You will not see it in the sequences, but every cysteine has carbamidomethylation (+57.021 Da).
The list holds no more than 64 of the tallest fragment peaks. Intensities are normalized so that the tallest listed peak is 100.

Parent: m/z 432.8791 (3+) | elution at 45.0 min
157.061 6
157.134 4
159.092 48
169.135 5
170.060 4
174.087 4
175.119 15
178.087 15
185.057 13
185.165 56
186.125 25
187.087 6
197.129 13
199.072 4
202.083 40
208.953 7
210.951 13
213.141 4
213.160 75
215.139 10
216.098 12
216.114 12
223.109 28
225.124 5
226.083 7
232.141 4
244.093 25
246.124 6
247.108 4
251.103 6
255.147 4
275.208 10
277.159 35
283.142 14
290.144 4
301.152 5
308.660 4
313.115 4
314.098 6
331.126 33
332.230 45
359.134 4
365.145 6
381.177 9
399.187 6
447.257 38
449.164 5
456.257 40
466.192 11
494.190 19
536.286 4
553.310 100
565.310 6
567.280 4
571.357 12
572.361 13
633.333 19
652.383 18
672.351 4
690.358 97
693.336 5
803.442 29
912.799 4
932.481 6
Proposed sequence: YSNEIGWDGKK, firm
Theoretical neutral mass: 1295.6146 Da; Precursor error: +0.7 ppm; Bond coverage: 9 of 10; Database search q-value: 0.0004; Source protein: SSD domain-containing protein (THAPSDRAFT_21161, B8BTM9); Measured neutral mass: 1295.615 Da; Order not shown by the fragments: none
Interpreted peaks: 690.36 y6, 159.09 immonium W, 332.23 y3, 447.26 y4, 331.13 internal SNE, 803.44 y7, 223.11 a2, 494.19 b4, 633.33 y5, 466.19 a4, 275.21 y2, 251.10 b2, 365.15 b3, 932.48 y8, 301.15 internal DGK, 359.13 internal GWD, 567.28 y10++, 672.35 y6-H2O, 313.12 internal SNE-H2O, 308.66 y5-NH3++

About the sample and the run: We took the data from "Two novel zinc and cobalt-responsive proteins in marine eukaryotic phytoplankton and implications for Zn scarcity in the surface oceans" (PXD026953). Sample details: organism: Thalassiosira pseudonana; strain: CCMP1335; material: whole cells; treatment: cobalt added (no zinc); time: log phase; medium: EDTA-buffered trace metal seawater medium. Proteins were proteolysed with trypsin. Acquired on Q Exactive.